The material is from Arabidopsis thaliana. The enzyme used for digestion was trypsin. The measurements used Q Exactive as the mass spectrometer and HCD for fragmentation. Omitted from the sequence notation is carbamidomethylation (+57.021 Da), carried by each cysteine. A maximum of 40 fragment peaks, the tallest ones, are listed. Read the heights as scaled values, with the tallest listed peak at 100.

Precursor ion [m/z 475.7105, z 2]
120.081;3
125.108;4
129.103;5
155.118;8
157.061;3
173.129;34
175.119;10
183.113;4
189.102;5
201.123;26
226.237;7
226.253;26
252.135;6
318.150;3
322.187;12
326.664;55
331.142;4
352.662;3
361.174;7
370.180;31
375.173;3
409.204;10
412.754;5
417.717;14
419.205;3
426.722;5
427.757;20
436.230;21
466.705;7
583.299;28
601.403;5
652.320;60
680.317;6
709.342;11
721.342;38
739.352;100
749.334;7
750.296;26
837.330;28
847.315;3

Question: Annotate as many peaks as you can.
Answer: 175.119 = y1, 322.187 = y2, 436.230 = y3, 583.299 = y4, 750.296 = y5, 837.330 = y6, 201.123 = b2, 419.205 = y3-NH3, 652.320 = y5-H3PO4, 326.664 = y5-H3PO4^2, 739.352 = y6-H3PO4, 370.180 = y6-H3PO4^2, 183.113 = b2-H2O, 173.129 = a2, 426.722 = parent-H3PO4^2, 466.705 = parent-H2O^2, 120.081 = imm(F)

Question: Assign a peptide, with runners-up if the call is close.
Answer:
1. LSS[Phospho]FNFR, 99%

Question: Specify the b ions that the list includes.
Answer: b2.